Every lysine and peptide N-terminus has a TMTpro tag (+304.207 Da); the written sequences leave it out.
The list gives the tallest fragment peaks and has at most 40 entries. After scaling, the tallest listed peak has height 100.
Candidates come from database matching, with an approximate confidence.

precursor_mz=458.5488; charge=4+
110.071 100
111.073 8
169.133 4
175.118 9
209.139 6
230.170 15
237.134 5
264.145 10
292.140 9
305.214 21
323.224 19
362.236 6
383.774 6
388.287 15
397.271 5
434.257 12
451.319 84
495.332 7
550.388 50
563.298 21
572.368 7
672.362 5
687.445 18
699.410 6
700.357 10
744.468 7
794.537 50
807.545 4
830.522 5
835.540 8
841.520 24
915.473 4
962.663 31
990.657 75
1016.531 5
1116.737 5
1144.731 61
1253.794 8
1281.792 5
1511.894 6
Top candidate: GKPVPGHVK (near certain)
Mods: only the fixed ones
Chemical formula: C66[13C]21H146N16[15N]6O19
Backbone bonds with an ion: 7 of 8
Termini: one end was not made by the enzyme
Residues the ladder does not order: P3-V4
Assignments:
- Imm-H, 110.071
- Imm-H M+1, 111.073
- internal HV-CO, 209.139
- internal HV, 237.134
- internal PGH, 292.140
- whole tag, 305.214
- b1, 362.236
- y1, 451.319
- y2, 550.388
- y3, 687.445
- y4, 744.468
- b2, 794.537
- y5, 841.520
- a4, 962.663
- b4, 990.657
- a6, 1116.737
- b6, 1144.731
- a7, 1253.794
- b7, 1281.792

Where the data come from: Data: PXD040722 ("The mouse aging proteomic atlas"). organism=Mus musculus. Experimental condition: strain: C57BL/6J; genotype: wild type; mixed in run: ages 6, 15, 24 and 30 months. The digestion used trypsin. The peptides were measured on Orbitrap Fusion Lumos.